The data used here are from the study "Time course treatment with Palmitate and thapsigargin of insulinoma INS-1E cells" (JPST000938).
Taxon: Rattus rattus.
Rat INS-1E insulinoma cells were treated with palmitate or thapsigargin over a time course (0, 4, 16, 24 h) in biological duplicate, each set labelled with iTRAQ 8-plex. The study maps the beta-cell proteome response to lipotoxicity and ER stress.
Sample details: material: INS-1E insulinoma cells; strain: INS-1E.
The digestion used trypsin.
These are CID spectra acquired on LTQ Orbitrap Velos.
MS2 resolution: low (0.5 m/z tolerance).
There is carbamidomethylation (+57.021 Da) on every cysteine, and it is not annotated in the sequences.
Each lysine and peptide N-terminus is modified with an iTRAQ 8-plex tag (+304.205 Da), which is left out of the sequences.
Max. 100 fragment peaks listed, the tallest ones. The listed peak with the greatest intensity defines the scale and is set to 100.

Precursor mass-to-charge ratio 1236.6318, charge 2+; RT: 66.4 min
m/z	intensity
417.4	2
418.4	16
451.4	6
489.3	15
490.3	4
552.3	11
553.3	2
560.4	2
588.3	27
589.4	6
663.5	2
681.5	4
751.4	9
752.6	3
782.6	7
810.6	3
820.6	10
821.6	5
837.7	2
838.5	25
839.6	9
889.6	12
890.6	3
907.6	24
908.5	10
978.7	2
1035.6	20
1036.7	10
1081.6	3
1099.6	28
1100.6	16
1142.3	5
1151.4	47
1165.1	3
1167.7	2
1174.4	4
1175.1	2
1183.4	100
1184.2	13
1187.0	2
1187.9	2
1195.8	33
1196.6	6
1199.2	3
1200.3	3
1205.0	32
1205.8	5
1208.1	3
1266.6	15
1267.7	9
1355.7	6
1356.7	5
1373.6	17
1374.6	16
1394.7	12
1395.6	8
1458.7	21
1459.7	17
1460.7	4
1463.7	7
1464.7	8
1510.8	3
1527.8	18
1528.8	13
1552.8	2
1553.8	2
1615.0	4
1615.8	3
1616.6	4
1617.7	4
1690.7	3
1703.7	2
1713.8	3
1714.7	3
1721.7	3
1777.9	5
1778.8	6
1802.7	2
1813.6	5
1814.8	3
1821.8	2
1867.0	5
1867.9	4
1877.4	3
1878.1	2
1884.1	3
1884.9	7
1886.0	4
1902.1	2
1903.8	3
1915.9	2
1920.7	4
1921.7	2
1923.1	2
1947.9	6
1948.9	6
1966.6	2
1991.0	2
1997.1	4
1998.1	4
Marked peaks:
* 451.4 = y1
* 552.3 = y2
* 782.6 = y4
* 1099.6 = y7
* 1884.9 = y13
* 418.4 = b1
* 489.3 = b2
* 588.3 = b3
* 751.4 = b4
* 838.5 = b5
* 1373.6 = b9
* 1690.7 = b12
* 1081.6 = y7-H2O
* 1196.6 = y8-H2O
* 820.6 = b5-H2O
* 1355.7 = b9-H2O
* 560.4 = a3
* 810.6 = a5
* 490.3 = b2 M+1
* 553.3 = y2 M+1
* 589.4 = b3 M+1
* 752.6 = b4 M+1
* 821.6 = b5-H2O M+1
* 839.6 = b5 M+1
* 1100.6 = y7 M+1
* 1356.7 = b9-H2O M+1
* 1374.6 = b9 M+1
* 1886.0 = y13 M+1
Proposed peptide: IAVYSCP(+15.99)FDGM(+15.99)ITETK
Conf.: 70%
Lower-ranked matches: n/a
Observed mass: 2471.249 Da